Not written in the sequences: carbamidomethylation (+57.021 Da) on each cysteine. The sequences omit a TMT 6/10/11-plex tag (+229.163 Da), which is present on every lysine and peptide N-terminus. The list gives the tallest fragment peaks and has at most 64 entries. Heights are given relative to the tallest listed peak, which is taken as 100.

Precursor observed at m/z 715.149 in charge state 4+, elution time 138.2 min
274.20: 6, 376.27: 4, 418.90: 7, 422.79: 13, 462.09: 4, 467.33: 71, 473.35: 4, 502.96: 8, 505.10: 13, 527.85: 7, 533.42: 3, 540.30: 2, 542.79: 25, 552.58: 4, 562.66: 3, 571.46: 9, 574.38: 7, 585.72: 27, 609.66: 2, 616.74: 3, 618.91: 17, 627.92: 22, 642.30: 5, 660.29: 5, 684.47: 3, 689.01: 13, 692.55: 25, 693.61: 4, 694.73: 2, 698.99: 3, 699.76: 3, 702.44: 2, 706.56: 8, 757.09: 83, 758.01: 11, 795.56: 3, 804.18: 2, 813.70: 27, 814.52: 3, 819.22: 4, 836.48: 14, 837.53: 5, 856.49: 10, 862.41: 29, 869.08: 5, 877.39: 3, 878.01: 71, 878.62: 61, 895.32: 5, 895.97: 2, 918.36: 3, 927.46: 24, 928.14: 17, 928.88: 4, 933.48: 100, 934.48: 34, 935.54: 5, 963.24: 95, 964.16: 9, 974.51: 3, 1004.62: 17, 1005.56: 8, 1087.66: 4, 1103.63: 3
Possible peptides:
1. EAGKPLSIEEIEVAPPQAHEVR [secure, 99%]
Mods: only the fixed ones; Elemental formula: C121[13C]8H211N31[15N]2O39; Theoretical neutral mass: 2856.5751 Da; Backbone bonds with an ion: 12 of 21; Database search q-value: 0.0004; Precursor neutral mass: 2856.567 Da; Cleavage: one end was not made by the enzyme
Annotation:
* 274.20 = y2
* 422.79 = b4 2+
* 467.33 = y8 2+
* 502.96 = y9 2+
* 540.30 = y4
* 571.46 = b7 2+
* 627.92 = b8 2+
* 692.55 = b9 2+
* 757.09 = b10 2+
* 813.70 = b11 2+
* 836.48 = y7
* 837.53 = y7 M+1
* 862.41 = b20 3+
* 878.01 = b12 2+
* 927.46 = b13 2+
* 933.48 = y8
* 934.48 = y8 M+1
* 963.24 = b14 2+
* 1004.62 = y9
* 1005.56 = y9 M+1
* 1103.63 = y10

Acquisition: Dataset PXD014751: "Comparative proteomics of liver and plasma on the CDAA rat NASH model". The sample was prepared from Rattus norvegicus. The sample: strain: Han Wistar (RjHan:WI); time: 12 weeks on diet; diet: CDAA and CSAA animals mixed in one TMT plex. The proteins were cleaved with trypsin. Instrument: Orbitrap Fusion Lumos, CID. MS2 resolution: low (0.5 m/z tolerance).